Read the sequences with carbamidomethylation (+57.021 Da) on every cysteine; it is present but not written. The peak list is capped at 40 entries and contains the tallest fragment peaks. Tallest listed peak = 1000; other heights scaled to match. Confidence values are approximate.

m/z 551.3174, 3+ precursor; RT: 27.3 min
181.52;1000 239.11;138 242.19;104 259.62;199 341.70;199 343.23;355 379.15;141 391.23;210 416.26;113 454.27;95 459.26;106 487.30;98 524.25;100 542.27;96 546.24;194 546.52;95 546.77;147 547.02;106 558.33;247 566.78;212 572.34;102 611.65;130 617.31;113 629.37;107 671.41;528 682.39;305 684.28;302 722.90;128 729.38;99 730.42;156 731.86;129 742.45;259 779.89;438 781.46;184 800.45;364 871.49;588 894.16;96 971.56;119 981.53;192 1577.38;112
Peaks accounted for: 343.23: y3+; 558.33: y5+; 671.41: y6+; 800.45: y7+; 871.49: y8+; 242.19: b2+; 682.39: b6+; 341.70: b6++; 781.46: b7+; 391.23: b7++; 981.53: b9+; 454.27: y4-NH3+
First choice: KLPSQQVAELSQPVK
Chance of being right: 0.99
Not ruled out: -
Formula: C73H126N20O23
Calculated mass: 1650.9305 Da
Error: -0.1 ppm
Intensity explained: 40%
Bond coverage: 7 of 14
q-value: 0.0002
Measured neutral mass: 1650.930 Da
Stretches of unproven order: K1-L2, P3-Q6, S11-Q12, P13-K15
Apparently also in the isolation window: HTLGDCPQAVIGTGPK (3+), giving 239.11: b2+; 459.26: y5+; 524.25: b5+; 572.34: y6+; 684.28: b6+; 742.45: y8+

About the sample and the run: The sample analysed here came from Chlamydomonas reinhardtii. Cleaved with trypsin. The instrument in this experiment was Orbitrap Eclipse.